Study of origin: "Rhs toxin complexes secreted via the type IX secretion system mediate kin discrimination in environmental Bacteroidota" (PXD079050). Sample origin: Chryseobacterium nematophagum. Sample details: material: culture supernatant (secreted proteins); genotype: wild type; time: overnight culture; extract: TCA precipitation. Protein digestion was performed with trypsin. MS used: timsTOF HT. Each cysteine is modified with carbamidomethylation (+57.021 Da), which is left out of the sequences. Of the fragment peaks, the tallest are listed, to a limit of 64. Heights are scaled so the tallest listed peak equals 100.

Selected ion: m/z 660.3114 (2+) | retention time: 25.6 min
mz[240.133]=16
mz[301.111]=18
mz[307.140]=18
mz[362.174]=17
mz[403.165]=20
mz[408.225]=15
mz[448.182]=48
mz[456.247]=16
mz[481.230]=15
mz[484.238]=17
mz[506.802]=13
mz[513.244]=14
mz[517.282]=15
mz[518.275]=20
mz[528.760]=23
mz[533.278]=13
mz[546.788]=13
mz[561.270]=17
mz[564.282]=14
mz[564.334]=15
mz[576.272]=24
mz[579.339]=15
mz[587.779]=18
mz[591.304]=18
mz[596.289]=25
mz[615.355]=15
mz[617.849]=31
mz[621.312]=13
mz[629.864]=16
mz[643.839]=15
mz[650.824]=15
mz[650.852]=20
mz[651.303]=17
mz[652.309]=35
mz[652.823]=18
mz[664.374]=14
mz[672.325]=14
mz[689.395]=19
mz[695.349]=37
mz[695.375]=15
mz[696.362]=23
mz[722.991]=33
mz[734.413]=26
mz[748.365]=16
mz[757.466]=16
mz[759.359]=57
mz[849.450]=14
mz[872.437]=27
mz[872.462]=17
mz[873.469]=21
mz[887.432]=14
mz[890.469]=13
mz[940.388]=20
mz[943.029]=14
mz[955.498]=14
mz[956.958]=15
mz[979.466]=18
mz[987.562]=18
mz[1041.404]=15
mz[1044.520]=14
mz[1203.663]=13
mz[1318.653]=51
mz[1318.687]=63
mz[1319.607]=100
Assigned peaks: 513.24 (y5+), 759.36 (y7+), 872.44 (y8+), 301.11 (b3+), 448.18 (b4+), 561.27 (b5+), 596.29 (y6-CH4SO+), 651.30 (parent-H2O++), 1319.61 (parent+)
Top candidate: NADFIVM[Oxidation]GSHGR
Confidence in the match: 90%
Formula: C55H86N18O18S
Precursor mass error: -0.4 ppm
Intensity explained: 23%
Bond coverage: 4 of 11
Source protein: Universal stress protein (D1631_06510, A0A3M7L8Y3)
Species: Chryseobacterium nematophagum
Observed mass: 1318.608 Da